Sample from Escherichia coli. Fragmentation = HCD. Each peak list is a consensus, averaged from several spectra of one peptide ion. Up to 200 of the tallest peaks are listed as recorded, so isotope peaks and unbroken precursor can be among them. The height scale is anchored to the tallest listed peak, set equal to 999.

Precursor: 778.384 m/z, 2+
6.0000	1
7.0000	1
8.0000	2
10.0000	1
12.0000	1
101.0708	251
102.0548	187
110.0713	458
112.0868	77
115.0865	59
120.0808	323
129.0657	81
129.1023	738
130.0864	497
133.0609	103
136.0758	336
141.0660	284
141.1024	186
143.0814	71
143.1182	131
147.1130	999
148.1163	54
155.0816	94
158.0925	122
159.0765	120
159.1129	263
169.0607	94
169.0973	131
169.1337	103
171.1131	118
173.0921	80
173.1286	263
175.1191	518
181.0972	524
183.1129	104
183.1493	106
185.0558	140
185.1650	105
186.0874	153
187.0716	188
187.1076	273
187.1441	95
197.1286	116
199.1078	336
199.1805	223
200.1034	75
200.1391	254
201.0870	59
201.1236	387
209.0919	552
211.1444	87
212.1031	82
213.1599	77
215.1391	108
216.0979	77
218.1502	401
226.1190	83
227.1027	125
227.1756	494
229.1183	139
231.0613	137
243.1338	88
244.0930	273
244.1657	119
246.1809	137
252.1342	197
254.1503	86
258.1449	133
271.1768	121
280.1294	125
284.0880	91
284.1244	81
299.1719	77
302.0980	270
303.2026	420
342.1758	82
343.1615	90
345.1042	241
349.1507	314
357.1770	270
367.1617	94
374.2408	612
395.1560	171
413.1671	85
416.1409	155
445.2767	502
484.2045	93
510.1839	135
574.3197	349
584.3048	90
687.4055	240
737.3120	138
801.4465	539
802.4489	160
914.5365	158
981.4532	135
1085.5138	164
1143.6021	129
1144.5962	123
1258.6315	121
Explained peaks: {"147.1130": "y1", "246.1809": "y2", "303.2026": "y3", "374.2408": "y4", "445.2767": "y5", "574.3197": "y6", "687.4055": "y7", "801.4465": "y8", "914.5365": "y9", "1143.6021": "y11", "1258.6315": "y12", "227.1027": "b2", "413.1671": "b4", "129.1023": "y1-H2O", "130.0864": "y1-NH3", "209.0919": "b2-H2O", "280.1294": "b3-H2O", "395.1560": "b4-H2O", "510.1839": "b5-H2O", "737.3120": "b7-H2O", "102.0548": "a1", "199.1078": "a2", "200.1034": "internal-AAG", "284.1244": "internal-PAN(deam)", "299.1719": "internal-AAGV", "302.0980": "internal-AN(deam)D", "342.1758": "internal-NIN", "343.1615": "internal-DNI", "345.1042": "internal-N(deam)DN", "357.1770": "internal-NLE", "416.1409": "internal-AN(deam)DN", "148.1163": "y1 isotope", "802.4489": "y8 isotope", "1144.5962": "y11 isotope"}
ID: EPAN(deam)DNINLEAAGVK, very strong
Modifications: deamidation on N4 | Chemical formula: C65H106N18O26 | Explained intensity: 46% | Organism: Escherichia coli